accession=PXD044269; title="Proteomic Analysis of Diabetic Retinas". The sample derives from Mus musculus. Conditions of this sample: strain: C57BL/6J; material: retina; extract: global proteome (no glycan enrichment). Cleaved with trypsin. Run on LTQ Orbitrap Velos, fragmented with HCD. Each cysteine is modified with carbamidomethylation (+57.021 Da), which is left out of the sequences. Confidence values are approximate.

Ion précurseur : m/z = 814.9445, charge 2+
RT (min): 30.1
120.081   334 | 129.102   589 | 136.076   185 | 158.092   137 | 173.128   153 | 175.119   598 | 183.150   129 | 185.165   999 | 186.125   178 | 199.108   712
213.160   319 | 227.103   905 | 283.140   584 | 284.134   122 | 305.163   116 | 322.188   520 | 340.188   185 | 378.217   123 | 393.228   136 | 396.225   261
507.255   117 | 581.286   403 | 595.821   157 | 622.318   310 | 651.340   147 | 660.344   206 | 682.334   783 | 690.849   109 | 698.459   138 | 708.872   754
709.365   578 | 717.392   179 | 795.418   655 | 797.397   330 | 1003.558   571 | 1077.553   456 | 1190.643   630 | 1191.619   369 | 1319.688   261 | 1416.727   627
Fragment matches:
- y1 +R, 175.119
- y2 +F, 322.188
- y3 +A, 393.228
- y5 +GM, 581.286
- y6 +T, 682.334
- y7 +L, 795.418
- y10 +N[Ammonia-loss]GK, 1077.553
- y11 +L, 1190.643
- y11 2+, 595.821
- y12 +E, 1319.688
- y12 2+, 660.344
- y13 +P, 1416.727
- y13 2+, 708.872
- b2 +VI, 213.160
- y1-NH3, 158.092
- y2-NH3, 305.163
- y12-H2O 2+, 651.340
- a2, 185.165
- int. GK, 186.125
- int. PE-CO, 199.108
- int. PE, 227.103
- int. N[Ammonia-loss]GK, 283.140
- int. IPE, 340.188
- int. LN[Ammonia-loss]GK, 396.225
- int. PELN[Ammonia-loss]GK, 622.318
- imm F, 120.081
Candidate: VIPELN[Ammonia-loss]GKLTGMAFR
Confidence in the match: 0.75
Neutral mass: 1627.874 Da